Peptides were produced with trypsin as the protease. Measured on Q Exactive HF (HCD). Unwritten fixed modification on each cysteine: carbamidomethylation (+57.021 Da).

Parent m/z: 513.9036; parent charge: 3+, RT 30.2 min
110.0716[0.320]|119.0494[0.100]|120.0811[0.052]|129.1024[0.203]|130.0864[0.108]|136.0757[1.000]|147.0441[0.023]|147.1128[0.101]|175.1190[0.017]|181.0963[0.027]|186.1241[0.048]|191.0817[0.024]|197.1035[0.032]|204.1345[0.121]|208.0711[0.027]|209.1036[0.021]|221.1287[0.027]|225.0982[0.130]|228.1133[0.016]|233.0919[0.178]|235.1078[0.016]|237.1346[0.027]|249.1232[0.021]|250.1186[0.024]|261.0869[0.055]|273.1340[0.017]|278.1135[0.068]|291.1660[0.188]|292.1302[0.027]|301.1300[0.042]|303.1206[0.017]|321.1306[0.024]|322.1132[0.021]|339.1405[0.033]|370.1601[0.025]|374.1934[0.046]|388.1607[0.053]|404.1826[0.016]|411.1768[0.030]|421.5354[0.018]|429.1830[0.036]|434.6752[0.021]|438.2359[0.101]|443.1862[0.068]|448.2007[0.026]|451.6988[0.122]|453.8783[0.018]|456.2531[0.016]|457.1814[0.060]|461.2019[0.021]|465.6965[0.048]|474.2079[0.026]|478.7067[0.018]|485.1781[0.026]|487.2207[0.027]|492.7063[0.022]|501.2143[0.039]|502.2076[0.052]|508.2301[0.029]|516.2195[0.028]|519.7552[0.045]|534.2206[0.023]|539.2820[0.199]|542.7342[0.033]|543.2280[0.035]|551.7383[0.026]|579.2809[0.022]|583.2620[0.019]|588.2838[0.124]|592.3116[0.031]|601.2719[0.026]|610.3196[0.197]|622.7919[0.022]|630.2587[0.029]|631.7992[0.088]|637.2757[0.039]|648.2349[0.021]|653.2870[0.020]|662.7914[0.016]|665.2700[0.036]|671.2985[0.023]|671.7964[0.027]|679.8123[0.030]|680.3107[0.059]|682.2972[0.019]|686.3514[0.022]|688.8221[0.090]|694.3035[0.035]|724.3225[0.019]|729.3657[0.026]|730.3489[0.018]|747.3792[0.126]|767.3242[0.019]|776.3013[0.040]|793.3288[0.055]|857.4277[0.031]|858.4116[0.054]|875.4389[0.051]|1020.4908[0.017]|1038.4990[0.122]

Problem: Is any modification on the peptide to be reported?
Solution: No, none.

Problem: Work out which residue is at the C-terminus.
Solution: Lysine, K.

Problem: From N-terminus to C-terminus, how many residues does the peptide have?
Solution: The peptide is 13 residues long.

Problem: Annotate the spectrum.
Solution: y1+ at 147.1128, y2+ at 204.1345, y3+ at 291.1660, y4+ at 438.2359, y5+ at 539.2820, y6+ at 610.3196, y7+ at 747.3792, y7++ at 374.1934, y8+ at 875.4389, y9+ at 1038.4990, y9++ at 519.7552, y10++ at 588.2838, y11++ at 631.7992, y11+++ at 421.5354, y12++ at 688.8221, b2+ at 278.1135, b4+ at 502.2076, b5+ at 665.2700, b6+ at 793.3288, b7++ at 465.6965, b8++ at 501.2143, b9++ at 551.7383, y1-H2O+ at 129.1024, y1-NH3+ at 130.0864, y2-H2O+ at 186.1241, y6-H2O+ at 592.3116, y7-H2O+ at 729.3657, y7-NH3+ at 730.3489, y8-H2O+ at 857.4277, y8-NH3+ at 858.4116, y9-H2O+ at 1020.4908, y10-H2O++ at 579.2809, y11-H2O++ at 622.7919, y12-H2O++ at 679.8123, y12-NH3++ at 680.3107, b2-NH3+ at 261.0869, b4-NH3+ at 485.1781, b6-NH3+ at 776.3013, b6-H2O++ at 388.1607, b7-NH3++ at 457.1814, b8-NH3++ at 492.7063, b9-H2O++ at 542.7342, b9-NH3++ at 543.2280, a2+ at 250.1186, a4+ at 474.2079, a5+ at 637.2757, precursor-NH3+++ at 508.2301, internal SH-CO at 197.1035, internal HA at 209.1036, internal TF-CO at 221.1287, internal SH at 225.0982, internal FS at 235.1078, internal TF at 249.1232, internal HY-CO at 273.1340, internal YQ at 292.1302, internal HY at 301.1300, internal NSH-H2O at 321.1306, internal NSH at 339.1405, internal SHYQ at 516.2195, H immonium at 110.0716, F immonium at 120.0811, Y immonium at 136.0757

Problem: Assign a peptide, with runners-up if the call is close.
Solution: YNSHYQHATFSGK
Match confidence: 99%